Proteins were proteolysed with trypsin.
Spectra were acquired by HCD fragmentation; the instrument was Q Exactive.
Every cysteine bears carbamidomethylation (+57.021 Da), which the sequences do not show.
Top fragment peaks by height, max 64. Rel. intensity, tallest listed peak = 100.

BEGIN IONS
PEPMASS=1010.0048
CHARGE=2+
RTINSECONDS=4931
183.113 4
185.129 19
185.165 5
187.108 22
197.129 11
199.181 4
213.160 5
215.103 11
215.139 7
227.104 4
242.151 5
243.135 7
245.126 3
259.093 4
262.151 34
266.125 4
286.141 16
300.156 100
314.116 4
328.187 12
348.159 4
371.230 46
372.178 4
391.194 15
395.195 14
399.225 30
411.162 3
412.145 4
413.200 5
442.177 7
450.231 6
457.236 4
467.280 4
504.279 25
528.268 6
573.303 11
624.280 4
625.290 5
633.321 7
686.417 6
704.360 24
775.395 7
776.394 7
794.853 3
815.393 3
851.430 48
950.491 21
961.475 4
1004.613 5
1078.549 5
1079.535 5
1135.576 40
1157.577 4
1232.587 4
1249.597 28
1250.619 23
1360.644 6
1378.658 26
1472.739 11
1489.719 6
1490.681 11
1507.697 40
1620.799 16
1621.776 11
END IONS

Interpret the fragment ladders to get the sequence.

The precursor at m/z 1010.0048 with charge 2+ has a neutral mass of 2017.995 Da.

The y ions, taken from the C-terminus, build up from water plus a proton (19.018):
y2 262.151: +243.133 = a gap, perhaps D + K, or R + S
y3 391.194: +129.043 = E
y4 504.279: +113.085 = L/I
y5 633.321: +129.042 = E
y6 704.360: +71.039 = A
y7 851.430: +147.070 = F
y8 950.491: +99.061 = V
y9 1078.549: +128.058 = Q
y10 1135.576: +57.027 = G
y12 1378.658: +243.082 = a gap, perhaps D + Q, or E + N, or G + W
y13 1507.697: +129.039 = E
y14 1620.799: +113.102 = L/I
Gap from the last y ion to MH+: 398.20 = a stretch of undetermined residues

b series read N-terminus first; origin at a proton (1.007):
b2 185.129: +184.122 = a gap, perhaps A + L/I
b3 300.156: +115.027 = D
b4 399.225: +99.069 = V

Sequence with mass gaps: (184.122 Da)DVLE(243.082 Da)GQVFAELE(243.133 Da). L is written for L/I.

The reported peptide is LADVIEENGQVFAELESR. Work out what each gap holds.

LA accounts for the 184.122 gap (calc. 184.121).
EN accounts for the 243.082 gap (calc. 243.086).
SR accounts for the 243.133 gap (calc. 243.133).
Calculated mass 2017.996 Da; observed 2017.995 Da.

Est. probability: 0.99
Ions assigned: 262.151 y2; 391.194 y3; 504.279 y4; 633.321 y5; 704.360 y6; 851.430 y7; 950.491 y8; 1078.549 y9; 1135.576 y10; 1378.658 y12; 1507.697 y13; 1620.799 y14; 185.129 b2; 300.156 b3; 399.225 b4; 245.126 y2-17; 1232.587 y11-17; 1360.644 y12-18; 1490.681 y13-17; 371.230 a4; 185.165 int(VI-28); 187.108 int(DV-28); 213.160 int(VI); 215.103 int(DV); 215.139 int(IE-28); 243.135 int(IE); 259.093 int(EE); 286.141 int(ADV); 328.187 int(DVI); 348.159 int(FAE); 372.178 int(IEE)